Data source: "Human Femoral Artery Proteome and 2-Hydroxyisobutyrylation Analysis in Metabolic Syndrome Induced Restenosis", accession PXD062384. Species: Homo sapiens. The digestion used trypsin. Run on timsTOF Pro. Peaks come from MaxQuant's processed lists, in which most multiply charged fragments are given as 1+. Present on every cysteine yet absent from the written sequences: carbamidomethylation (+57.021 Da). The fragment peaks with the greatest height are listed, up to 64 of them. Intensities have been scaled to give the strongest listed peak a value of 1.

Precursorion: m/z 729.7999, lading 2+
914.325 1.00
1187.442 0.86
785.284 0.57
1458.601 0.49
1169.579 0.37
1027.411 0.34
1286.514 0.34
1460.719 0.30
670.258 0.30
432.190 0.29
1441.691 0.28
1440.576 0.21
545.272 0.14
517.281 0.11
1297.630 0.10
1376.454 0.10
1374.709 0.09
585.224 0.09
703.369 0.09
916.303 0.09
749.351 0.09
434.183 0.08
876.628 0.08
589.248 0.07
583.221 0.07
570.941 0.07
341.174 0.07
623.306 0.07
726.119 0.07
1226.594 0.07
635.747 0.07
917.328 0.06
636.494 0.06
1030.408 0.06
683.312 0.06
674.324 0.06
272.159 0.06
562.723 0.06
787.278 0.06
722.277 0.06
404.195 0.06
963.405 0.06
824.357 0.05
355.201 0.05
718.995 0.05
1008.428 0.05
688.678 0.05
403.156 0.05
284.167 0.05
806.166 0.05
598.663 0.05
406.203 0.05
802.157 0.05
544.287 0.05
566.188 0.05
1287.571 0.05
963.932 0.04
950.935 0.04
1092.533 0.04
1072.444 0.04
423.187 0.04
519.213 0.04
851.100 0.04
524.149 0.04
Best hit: TAVCIEN[Deamidated]SCM[Oxidation]EK (almost certain, 99%)
Mods: deamidation on N7 and oxidation on M10
Elemental formula: C56H95N15O24S3
Precursor mass error: +1.1 ppm
Share of listed intensity explained: 57%
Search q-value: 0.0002
Protein's organism: Homo sapiens
Precursor neutral mass: 1457.585 Da
Peak assignments: 272.159 is b3; 404.195 is a4; 423.187 is y3; 432.190 is b4; 517.281 is a5; 524.149 is internal SCM[Oxidation]E; 545.272 is b5; 566.188 is y4-NH3; 583.221 is y4; 585.224 is y9-H2O++; 670.258 is y5; 674.324 is b6; 785.284 is y6; 914.325 is y7; 1027.411 is y8; 1187.442 is y9; 1286.514 is y10; 1458.601 is precursor